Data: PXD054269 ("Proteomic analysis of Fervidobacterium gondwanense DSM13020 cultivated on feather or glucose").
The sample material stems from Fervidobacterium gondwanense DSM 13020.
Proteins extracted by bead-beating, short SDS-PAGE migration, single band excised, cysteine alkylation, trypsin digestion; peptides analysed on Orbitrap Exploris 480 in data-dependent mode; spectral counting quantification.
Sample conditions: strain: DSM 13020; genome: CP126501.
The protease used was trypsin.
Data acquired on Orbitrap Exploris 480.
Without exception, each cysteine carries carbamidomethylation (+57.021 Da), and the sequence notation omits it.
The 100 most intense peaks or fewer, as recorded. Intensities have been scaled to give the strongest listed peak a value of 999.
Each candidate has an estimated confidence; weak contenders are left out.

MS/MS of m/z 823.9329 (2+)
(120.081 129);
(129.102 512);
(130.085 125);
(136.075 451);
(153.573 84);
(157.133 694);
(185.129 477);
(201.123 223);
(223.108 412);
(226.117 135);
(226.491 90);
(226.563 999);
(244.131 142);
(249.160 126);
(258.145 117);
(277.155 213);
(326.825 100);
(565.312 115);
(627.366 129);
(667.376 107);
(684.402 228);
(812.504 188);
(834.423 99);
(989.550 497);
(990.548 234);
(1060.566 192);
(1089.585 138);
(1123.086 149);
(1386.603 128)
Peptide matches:
  LYFYAPDIVVYQR: 90%
PTMs: none | Formula: C81H115N17O20 | Precursor error: +0.5 ppm | Backbone bonds with an ion: 4 of 12 | From protein: Peptide/nickel transport system substrate-binding protein (SAMN02745226_01429, A0A1M7T0D4) | Position in protein: 199-211 | Measured neutral mass: 1645.851 Da
Labelled peaks:
120.081 immonium F
136.075 immonium Y
249.160 a2
277.155 b2
565.312 y4
989.550 y8
990.548 y8 isotope
1060.566 y9